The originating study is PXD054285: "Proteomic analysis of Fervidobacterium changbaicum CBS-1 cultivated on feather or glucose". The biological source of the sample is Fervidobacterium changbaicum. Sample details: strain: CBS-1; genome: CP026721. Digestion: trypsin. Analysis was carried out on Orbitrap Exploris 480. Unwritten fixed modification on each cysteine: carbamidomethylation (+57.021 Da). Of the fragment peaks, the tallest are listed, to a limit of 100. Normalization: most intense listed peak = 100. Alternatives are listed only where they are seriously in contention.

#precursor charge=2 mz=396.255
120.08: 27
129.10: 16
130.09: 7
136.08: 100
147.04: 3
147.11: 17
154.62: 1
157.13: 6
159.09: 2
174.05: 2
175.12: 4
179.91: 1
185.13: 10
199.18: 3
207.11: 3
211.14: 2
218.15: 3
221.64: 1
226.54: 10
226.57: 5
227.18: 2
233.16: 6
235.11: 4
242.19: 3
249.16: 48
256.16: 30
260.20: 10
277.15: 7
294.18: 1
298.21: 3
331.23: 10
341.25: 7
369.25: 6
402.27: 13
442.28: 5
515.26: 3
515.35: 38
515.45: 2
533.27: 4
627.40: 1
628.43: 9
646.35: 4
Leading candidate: YIIAAIK, confident
Calculated monoisotopic mass: 790.4953 Da
Share of listed intensity explained: 77%
Protein match: Fructose-1,6-bisphosphate aldolase, class II (fba, A0ABX5QPG2)
Position in protein: 95-101
Organism: Fervidobacterium changbaicum
Specificity: one end was not made by the enzyme
Peak labels: 147.11 -> y1, 260.20 -> y2, 331.23 -> y3, 402.27 -> y4, 515.35 -> y5, 628.43 -> y6, 277.15 -> b2, 129.10 -> y1-H2O, 130.09 -> y1-NH3, 242.19 -> y2-H2O, 249.16 -> a2, 157.13 -> int. IA-CO, 185.13 -> int. IA, 199.18 -> int. II-CO, 227.18 -> int. II, 256.16 -> int. IAA, 298.21 -> int. IIA, 369.25 -> int. IIAA, 136.08 -> immonium Y